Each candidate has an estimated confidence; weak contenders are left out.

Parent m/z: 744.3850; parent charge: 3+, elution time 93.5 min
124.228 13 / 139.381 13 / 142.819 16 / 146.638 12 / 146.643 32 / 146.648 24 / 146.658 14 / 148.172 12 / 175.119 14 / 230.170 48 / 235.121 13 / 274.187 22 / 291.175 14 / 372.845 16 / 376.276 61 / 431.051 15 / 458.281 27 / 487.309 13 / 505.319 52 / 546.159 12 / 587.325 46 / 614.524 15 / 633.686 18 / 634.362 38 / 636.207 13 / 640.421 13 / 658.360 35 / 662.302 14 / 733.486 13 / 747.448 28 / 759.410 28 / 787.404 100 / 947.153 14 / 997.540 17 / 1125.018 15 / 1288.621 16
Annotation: y1 +K(+229.16) at 376.276, y2 +E at 505.319, y3 +E at 634.362, y4 +L at 747.448, b2 +(+229.16)-ID at 458.281, b3 +E at 587.325, b4 +A at 658.360, b5 +E at 787.404, b7 +PL at 997.540, y2-H2O at 487.309, a5 at 759.410, intact tag at 230.170
Candidate sequences:
#1 (+229.16)-IDEAEPLNDEELEEK(+229.16)	0.99
Formula: C90[13C]8H157N19[15N]2O37
Calculated monoisotopic mass: 2230.1258 Da
Share of listed intensity explained: 57%
From protein: SWI/SNF-related matrix-associated actin-dependent regulator of chromatin subfamily A member 5 (Smarca5, Q91ZW3)
Organism: Mus musculus
Residues the ladder does not order: I1-D2, P6-L7, N8-E11

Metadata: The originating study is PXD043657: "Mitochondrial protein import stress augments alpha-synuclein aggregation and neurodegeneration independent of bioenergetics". The origin of the sample is Mus musculus. Sample conditions: material: spinal cord, Triton X-100 insoluble fraction; extract: 0.5% Triton X-100 insoluble fraction. Cleavage enzyme: trypsin. Measurements were performed with Orbitrap Fusion Lumos as the instrument.